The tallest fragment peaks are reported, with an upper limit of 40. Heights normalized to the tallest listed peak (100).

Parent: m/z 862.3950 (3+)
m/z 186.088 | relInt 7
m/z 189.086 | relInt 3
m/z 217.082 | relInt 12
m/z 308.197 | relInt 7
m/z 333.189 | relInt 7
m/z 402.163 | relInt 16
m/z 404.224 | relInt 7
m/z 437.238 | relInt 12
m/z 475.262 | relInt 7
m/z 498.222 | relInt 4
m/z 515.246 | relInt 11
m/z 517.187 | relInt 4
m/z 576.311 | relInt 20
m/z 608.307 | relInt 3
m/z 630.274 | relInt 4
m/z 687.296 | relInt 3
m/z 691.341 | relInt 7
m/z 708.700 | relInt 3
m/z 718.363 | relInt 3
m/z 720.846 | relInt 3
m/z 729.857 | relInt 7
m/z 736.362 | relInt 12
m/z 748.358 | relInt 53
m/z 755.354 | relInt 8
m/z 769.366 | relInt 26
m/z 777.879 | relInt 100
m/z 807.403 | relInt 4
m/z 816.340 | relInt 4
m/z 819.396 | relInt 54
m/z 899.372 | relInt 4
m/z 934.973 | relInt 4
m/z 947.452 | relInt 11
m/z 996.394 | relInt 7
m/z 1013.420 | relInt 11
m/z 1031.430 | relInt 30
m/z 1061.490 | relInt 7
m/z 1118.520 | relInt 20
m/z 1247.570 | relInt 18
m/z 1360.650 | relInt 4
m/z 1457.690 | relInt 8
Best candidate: SEGQLN[Deamidated]GETNPPIEGNQAGDTAASAR
Chance of being right: 99%
Calculated mass: 2584.1637 Da
Share of listed intensity explained: 90%
Species: Mus musculus
Labelled peaks: 186.088: internal GQ, 189.086: a2, 217.082: b2, 308.197: internal PPI, 333.189: y3, 402.163: b4, 404.224: y4, 437.238: internal PPIE, 475.262: y5, 498.222: b5-NH3, 515.246: b5, 576.311: y6, 608.307: internal PPIEGN, 630.274: b6, 687.296: b7, 691.341: y7, 720.846: y15-NH3^2, 748.358: y8, 769.366: y16-NH3^2, 777.879: y16^2, 816.340: b8, 819.396: y9, 899.372: b9-H2O, 947.452: y10, 1013.420: b10-H2O, 1031.430: b10, 1061.490: y11, 1118.520: y12, 1247.570: y13, 1360.650: y14, 1457.690: y15

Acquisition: In terms of species, the sample is from Mus musculus. Sample details: material: brain. Cleaved with trypsin. Data acquired on Q Exactive.